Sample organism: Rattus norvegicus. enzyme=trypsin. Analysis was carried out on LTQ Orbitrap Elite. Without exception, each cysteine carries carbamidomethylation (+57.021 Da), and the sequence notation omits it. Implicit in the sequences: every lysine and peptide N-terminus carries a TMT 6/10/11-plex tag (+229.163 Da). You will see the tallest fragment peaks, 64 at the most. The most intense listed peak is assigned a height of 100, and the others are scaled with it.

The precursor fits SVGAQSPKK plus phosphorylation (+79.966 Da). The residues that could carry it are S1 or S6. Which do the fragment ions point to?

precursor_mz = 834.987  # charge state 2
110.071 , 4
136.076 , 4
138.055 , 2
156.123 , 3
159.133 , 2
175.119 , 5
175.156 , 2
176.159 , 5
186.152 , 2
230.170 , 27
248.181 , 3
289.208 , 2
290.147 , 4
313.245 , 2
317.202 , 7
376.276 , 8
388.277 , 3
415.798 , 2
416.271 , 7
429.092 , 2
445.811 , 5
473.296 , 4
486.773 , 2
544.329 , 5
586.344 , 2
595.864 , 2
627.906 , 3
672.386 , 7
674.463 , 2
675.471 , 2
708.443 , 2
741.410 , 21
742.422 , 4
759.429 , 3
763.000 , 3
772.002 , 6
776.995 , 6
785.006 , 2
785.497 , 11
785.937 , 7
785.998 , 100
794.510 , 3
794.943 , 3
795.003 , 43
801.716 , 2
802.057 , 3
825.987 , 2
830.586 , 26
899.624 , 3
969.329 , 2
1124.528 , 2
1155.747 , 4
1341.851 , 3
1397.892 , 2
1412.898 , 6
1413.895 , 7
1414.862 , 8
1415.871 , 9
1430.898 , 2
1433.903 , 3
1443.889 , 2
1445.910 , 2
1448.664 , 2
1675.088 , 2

So it is S6: SVGAQS[Phospho]PKK. When tested against b1 at 317.202, b2 at 416.271 and b5 at 672.386, the placement at S6 holds and the placement at S1 does not.

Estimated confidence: high
Marked peaks: intact tag = 230.170; a1 = 289.208; b1 = 317.202; y1 = 376.276; a2 = 388.277; b2 = 416.271; b3 = 473.296; b4 = 544.329; y8-H3PO4++ = 627.906; b5 = 672.386; b6-H3PO4 = 741.410; precursor-H3PO4++ = 785.998; precursor-H2O++ = 825.987; y3 = 830.586